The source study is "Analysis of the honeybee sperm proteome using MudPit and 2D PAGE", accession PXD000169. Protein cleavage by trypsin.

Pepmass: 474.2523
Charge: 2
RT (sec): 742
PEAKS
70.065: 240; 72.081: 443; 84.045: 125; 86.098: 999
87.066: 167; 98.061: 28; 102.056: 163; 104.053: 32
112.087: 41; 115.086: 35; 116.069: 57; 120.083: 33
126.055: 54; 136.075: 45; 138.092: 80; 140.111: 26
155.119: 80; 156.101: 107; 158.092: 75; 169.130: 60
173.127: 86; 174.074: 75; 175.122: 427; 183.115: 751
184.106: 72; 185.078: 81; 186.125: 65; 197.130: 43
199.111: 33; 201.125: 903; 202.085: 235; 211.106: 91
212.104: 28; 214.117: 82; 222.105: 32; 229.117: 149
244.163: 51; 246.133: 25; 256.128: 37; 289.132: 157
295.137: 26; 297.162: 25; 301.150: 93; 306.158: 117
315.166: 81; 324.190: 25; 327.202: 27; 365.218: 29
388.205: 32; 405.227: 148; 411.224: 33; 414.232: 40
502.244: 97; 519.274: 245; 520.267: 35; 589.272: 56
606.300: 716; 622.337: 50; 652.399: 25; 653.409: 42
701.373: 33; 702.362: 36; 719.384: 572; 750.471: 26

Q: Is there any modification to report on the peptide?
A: No, none.

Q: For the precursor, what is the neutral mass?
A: Taking the proton mass 1.00728 off the m/z and then multiplying by 2 gives 946.490 Da.

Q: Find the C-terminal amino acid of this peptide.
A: Arginine, i.e. R.

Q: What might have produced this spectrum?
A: EVLSNVMR, 99%

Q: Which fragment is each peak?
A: {"306.158": "y2", "405.227": "y3", "519.274": "y4", "606.300": "y5", "719.384": "y6", "229.117": "b2", "158.092": "y1-NH3", "289.132": "y2-NH3", "388.205": "y3-NH3", "502.244": "y4-NH3", "589.272": "y5-NH3", "295.137": "y5-NH3²⁺", "701.373": "y6-H2O", "702.362": "y6-NH3", "211.106": "b2-H2O", "324.190": "b3-H2O", "411.224": "b4-H2O", "102.056": "a1", "201.125": "a2", "186.125": "internal NV-CO", "202.085": "internal SN", "214.117": "internal NV", "301.150": "internal SNV", "315.166": "internal LSN", "414.232": "internal VLSN", "72.081": "V immonium", "84.045": "E-H2O immonium", "86.098": "L/I immonium", "104.053": "M immonium", "112.087": "R-NH3 immonium"}

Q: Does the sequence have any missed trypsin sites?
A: Count: 0.

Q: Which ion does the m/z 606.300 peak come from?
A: Ion: y5. m/z: 606.300. Corresponds to the last 5 residues (SNVMR), charge 1+.